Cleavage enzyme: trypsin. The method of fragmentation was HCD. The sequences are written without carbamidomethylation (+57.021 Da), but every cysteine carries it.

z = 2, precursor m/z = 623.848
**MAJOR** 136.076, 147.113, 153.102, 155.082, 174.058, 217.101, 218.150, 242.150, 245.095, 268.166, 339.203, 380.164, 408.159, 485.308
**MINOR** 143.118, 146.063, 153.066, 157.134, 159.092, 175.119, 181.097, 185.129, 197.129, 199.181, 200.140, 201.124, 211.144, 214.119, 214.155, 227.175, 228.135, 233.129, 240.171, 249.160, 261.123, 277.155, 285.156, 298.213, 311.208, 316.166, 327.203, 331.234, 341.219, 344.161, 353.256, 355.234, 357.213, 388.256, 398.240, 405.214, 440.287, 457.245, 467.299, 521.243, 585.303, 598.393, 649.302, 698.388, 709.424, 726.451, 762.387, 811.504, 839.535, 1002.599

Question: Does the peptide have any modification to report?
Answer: Yes. To report: acetylation on the N-terminus.

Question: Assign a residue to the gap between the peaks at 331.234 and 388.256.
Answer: Spacing 57.022 -> glycine (G), residue mass 57.021.

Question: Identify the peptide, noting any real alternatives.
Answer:
#1 (+42.01)-MAYLQIPGIAK (confidence 99%)

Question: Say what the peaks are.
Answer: 485.308: y5; 245.095: b2; 217.101: a2; 380.164: a3; 408.159: b3; 218.150: y2; 268.166: internal-IPG; 339.203: internal-QIP; 136.076: imm(Y); 174.058: b1; 242.150: internal-LQ; 155.082: internal-PG; 147.113: y1; 839.535: y8; 185.129: internal-IA; 598.393: y6; 405.214: internal-YLQ; 521.243: b4; 388.256: y4; 146.063: a1; 649.302: b5; 214.155: internal-LQ-CO; 249.160: internal-YL-CO; 709.424: y7-NH3; 331.234: y3; 200.140: y2-H2O; 726.451: y7; 762.387: b6; 277.155: internal-YL; 1002.599: y9; 355.234: internal-LQI; 157.134: internal-IA-CO; 201.124: y2-NH3; 211.144: internal-IP

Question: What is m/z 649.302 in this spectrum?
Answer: m/z 649.302 = b5; the first 5 residues (MAYLQ), charge 1+.